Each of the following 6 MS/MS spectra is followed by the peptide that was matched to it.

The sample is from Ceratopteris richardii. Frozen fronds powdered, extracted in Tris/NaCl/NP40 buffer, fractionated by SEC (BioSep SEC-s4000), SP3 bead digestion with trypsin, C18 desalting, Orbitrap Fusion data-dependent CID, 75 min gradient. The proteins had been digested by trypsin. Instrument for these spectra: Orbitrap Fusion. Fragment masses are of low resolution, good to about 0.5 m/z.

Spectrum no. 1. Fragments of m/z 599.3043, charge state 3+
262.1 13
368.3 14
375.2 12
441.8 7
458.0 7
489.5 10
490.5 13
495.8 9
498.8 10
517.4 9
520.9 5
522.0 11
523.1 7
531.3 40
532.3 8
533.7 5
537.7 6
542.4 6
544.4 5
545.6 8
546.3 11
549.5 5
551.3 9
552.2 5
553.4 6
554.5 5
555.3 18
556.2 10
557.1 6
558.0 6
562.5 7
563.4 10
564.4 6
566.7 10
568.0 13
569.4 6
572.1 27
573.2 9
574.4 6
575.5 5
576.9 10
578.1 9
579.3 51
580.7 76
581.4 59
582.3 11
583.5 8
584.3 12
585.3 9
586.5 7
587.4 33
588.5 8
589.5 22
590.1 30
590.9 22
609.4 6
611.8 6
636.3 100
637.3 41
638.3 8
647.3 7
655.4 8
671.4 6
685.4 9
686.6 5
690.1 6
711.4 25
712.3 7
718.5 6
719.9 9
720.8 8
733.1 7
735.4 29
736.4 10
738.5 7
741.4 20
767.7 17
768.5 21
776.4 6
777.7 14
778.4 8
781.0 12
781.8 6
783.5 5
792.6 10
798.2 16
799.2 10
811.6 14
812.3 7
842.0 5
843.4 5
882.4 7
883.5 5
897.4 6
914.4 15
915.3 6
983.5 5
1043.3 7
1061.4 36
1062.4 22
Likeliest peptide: LVDTNGAGDAFVGGFLSR, 99%
Molecular formula: C79H122N22O26; Theoretical neutral mass: 1794.8901 Da; Backbone bonds with an ion: 11 of 17; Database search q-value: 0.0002
Peak identities: y2 = 262.1 | y7^2 = 368.3 | y3 = 375.2 | b11^2 = 531.3 | y11^2 = 563.4 | y5 = 579.3 | b12^2 = 580.7 | b13^2 = 609.4 | y6 = 636.3 | y6 13C = 637.3 | b7 = 671.4 | b15^2 = 711.4 | y7 = 735.4 | y7 13C = 736.4 | y16^2 = 792.6 | b17^2 = 811.6 | y17^2 = 842.0 | b9 = 843.4 | y8 = 882.4 | b10-17 = 897.4 | b10 = 914.4 | b10 13C = 915.3 | b11 = 1061.4 | b11 13C = 1062.4

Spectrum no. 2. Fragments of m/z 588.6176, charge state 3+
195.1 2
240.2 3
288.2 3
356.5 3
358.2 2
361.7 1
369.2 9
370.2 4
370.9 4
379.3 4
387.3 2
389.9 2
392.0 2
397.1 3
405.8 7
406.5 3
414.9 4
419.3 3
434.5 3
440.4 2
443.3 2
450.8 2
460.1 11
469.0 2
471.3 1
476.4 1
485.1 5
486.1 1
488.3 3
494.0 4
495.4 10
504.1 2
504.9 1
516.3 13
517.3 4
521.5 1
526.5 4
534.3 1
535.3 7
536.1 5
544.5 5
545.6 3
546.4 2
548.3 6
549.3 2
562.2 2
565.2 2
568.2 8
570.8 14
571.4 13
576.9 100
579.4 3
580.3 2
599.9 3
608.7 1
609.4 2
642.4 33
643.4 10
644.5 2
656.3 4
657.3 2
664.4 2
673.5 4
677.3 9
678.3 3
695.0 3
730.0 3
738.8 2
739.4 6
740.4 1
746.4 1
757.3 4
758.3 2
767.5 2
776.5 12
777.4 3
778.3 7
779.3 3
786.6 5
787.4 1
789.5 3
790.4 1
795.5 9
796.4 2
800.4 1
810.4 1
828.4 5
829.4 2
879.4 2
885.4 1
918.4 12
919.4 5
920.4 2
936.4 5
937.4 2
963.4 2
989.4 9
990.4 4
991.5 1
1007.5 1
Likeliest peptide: GHYLNATAGTTEEMLR, 99%
Molecular formula: C74H118N22O26S; Theoretical neutral mass: 1762.8308 Da; Backbone bonds with an ion: 9 of 15; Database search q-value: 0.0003
Peak identities: y2 = 288.2 | y3 = 419.3 | y8-18^2 or y8-17^2 = 460.1 | y9-18^2 = 495.4 | y4 = 548.3 | y4 13C = 549.3 | b6 = 656.3 | b6 13C = 657.3 | y5 = 677.3 | y5 13C = 678.3 | b7 = 757.3 | b7 13C = 758.3 | y14-18^2 = 776.5 | y6 = 778.3 | y6 13C = 779.3 | b15^2 = 795.5 | b8 = 828.4 | b8 13C = 829.4 | y8-18 = 918.4 | y8-18 13C = 919.4 | y8 = 936.4 | y8 13C = 937.4 | y9-18 = 989.4 | y9-18 13C = 990.4

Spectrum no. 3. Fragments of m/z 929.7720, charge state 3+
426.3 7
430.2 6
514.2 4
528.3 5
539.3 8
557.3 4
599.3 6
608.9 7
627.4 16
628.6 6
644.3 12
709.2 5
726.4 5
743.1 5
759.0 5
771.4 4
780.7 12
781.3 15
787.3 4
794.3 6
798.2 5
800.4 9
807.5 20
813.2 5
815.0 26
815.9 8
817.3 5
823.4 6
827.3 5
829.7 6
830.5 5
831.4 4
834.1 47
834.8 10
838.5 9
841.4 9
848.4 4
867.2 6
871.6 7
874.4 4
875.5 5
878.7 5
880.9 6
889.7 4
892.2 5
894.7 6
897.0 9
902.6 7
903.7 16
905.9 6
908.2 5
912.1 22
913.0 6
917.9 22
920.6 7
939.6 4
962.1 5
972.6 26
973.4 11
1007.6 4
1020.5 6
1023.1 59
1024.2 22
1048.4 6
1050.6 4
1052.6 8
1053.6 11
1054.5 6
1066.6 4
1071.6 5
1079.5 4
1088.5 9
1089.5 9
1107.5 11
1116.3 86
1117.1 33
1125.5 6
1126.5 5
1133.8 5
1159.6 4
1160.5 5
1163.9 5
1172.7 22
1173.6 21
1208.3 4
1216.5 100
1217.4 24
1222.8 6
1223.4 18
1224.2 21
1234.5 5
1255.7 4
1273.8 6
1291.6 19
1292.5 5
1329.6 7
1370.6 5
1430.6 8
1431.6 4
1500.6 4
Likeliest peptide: DNLTLWTSDLPDEGGDEPPKMESIK, 90%
Molecular formula: C120H187N29O45S; Theoretical neutral mass: 2786.2957 Da; Backbone bonds with an ion: 8 of 24; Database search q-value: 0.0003
Peak identities: b5-18 = 539.3 | b5 = 557.3 | y12^2 = 644.3 | y15^2 = 815.0 | y16^2 = 871.6 | y18^2 = 972.6 | y19^2 = 1023.1 | y20^2 = 1116.3 | b10 = 1159.6 | y21^2 = 1172.7 | y22^2 = 1223.4 | b13 = 1500.6

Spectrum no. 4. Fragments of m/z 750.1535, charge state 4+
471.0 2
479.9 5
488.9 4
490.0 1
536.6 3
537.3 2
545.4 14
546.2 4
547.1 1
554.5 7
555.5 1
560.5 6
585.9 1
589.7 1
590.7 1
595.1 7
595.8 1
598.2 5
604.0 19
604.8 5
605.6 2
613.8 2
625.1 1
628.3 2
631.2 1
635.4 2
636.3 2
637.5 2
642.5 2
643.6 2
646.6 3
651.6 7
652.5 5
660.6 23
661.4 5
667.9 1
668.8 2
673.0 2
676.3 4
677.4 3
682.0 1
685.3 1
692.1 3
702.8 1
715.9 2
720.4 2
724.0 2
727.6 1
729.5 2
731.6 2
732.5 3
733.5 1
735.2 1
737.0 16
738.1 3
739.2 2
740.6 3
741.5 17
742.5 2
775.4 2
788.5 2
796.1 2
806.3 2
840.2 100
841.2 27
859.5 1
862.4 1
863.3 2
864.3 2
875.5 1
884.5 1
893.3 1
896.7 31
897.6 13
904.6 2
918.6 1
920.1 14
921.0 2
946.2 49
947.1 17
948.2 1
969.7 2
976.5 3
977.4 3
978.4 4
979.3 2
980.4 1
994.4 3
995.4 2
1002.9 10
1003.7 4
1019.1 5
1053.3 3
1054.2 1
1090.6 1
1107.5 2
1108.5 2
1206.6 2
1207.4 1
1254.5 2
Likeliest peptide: HIAELAGNSTLVLPVPAFNVINGGSHAGNK, 90%
Molecular formula: C133H213N39O40; Theoretical neutral mass: 2996.5832 Da; Backbone bonds with an ion: 6 of 29; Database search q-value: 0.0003
Peak identities: b11-18^2 = 545.4 | b12^2 = 604.0 | b6 = 635.4 | b13^2 = 660.6 | b8 = 806.3 | y17^2 = 840.2 | y18^2 = 896.7 | y19^2 = 946.2 | b10-18 = 976.5 | b10 = 994.4 | b10 13C = 995.4 | y20^2 = 1002.9 | b11 = 1107.5 | b12 = 1206.6 | b12 13C = 1207.4

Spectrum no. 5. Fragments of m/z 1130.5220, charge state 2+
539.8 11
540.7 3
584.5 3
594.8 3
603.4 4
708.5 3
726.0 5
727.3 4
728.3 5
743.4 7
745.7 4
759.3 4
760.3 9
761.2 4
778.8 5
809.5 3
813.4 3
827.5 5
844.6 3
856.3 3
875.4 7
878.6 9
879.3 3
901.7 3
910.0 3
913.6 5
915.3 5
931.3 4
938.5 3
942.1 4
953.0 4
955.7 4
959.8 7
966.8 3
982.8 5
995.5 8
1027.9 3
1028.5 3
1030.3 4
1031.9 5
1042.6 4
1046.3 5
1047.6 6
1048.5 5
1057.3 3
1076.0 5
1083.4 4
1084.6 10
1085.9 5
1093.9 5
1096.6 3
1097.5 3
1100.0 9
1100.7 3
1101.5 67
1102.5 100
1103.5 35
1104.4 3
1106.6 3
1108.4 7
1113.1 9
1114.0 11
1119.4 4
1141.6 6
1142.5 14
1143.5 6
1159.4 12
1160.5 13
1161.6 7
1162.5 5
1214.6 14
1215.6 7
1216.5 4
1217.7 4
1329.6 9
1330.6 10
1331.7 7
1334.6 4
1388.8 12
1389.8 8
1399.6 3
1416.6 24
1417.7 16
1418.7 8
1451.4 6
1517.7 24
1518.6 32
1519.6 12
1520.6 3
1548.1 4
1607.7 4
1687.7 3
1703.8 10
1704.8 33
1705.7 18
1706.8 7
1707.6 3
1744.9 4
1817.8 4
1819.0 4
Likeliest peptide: DNLTLWTSDLPEDGGDDQIR, 90%
Molecular formula: C95H146N26O38; Theoretical neutral mass: 2259.0291 Da; Backbone bonds with an ion: 8 of 19; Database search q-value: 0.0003
Peak identities: b6 = 743.4 | y7 = 760.3 | y7 13C = 761.2 | b7-17 = 827.5 | y8 = 875.4 | b9-18 = 1028.5 | y10-18 = 1083.4 | y10 = 1101.5 | b10-18 = 1141.6 | b10-17 = 1142.5 | b10-17 13C = 1143.5 | y11 = 1214.6 | y11 13C = 1215.6 | y12 = 1329.6 | y13-17 = 1399.6 | y13 = 1416.6 | y13 13C = 1417.7 | y14 = 1517.7 | y15 = 1703.8

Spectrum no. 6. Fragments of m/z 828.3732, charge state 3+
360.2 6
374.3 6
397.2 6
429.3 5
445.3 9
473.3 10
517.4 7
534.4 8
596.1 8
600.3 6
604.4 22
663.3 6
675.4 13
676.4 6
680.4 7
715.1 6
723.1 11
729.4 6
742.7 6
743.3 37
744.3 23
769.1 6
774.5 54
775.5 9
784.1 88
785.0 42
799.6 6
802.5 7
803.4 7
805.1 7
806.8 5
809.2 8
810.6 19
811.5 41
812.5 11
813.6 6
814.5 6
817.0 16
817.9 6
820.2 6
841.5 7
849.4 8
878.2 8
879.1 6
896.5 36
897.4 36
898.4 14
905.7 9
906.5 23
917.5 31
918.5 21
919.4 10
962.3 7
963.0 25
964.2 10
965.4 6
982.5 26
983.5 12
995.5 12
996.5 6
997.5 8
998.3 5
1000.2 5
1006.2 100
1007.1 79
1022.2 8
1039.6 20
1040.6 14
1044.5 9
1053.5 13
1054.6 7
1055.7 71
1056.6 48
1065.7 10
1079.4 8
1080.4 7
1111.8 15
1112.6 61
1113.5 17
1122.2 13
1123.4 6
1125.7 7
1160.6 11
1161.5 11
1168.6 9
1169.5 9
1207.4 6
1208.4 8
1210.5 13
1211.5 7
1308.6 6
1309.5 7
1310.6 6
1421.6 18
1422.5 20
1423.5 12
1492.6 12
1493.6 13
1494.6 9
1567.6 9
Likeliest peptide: YPIVSIEDPFDQDDWEHYSK, 99%
Molecular formula: C114H155N25O38; Theoretical neutral mass: 2482.0965 Da; Backbone bonds with an ion: 12 of 19; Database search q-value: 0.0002
Peak identities: b3 = 374.3 | y3 = 397.2 | a4 = 445.3 | b4 = 473.3 | y4 = 534.4 | y9^2 or y14^3 = 604.4 | y5 = 663.3 | y19^3 or a7 = 774.5 | y12^2 = 784.1 | b7 = 802.5 | b14-18^2 = 809.2 | y13^2 = 841.5 | y6 = 849.4 | y14^2 = 905.7 | b8 = 917.5 | b8 13C = 918.5 | y16^2 = 1006.2 | y17^2 = 1055.7 | y8 = 1079.4 | b18^2 = 1125.7 | y9 = 1207.4